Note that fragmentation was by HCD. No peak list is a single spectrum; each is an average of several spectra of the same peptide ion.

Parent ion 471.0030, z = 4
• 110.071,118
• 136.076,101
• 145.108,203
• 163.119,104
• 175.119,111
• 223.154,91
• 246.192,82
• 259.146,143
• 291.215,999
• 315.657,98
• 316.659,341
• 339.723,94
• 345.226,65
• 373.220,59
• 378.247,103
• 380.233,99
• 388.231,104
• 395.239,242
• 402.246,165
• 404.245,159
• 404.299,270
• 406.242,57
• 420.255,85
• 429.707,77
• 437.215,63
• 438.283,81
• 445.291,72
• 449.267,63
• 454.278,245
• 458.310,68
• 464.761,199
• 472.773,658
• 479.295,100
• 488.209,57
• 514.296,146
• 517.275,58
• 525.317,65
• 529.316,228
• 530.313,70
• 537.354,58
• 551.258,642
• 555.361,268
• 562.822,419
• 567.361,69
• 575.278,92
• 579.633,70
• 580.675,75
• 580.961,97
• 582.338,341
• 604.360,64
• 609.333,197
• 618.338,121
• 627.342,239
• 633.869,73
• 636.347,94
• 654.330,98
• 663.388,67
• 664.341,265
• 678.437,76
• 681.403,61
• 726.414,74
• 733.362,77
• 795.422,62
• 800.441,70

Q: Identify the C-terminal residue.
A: K (lysine).

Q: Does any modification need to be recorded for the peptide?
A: Yes, the following: an iTRAQ 4-plex tag on the N-terminus, carbamidomethylation on C5, an iTRAQ 4-plex tag on K9 and an iTRAQ 4-plex tag on K11.

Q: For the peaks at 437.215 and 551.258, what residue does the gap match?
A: The gap comes to 114.043. The residue that fits is asparagine (N), residue mass 114.043.

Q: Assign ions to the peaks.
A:
291.215 → y1
472.773 → y5²⁺
551.258 → b3
664.341 → b4
395.239 → y4-H2O²⁺
529.316 → y6²⁺
145.108 → cleaved tag
609.333 → y7²⁺
402.246 → EK(+144.10) internal
404.245 → y4²⁺
110.071 → Imm-H
388.231 → y2-H2O
136.076 → Imm-Y
654.330 → HEK(+144.10)D internal
339.723 → y3²⁺
636.347 → a4
678.437 → y3
437.215 → b2
517.275 → EK(+144.10)D internal
406.242 → y2

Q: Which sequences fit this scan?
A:
- (+144.10)-YENIC(+57.02)IHEK(+144.10)DK(+144.10) (99%)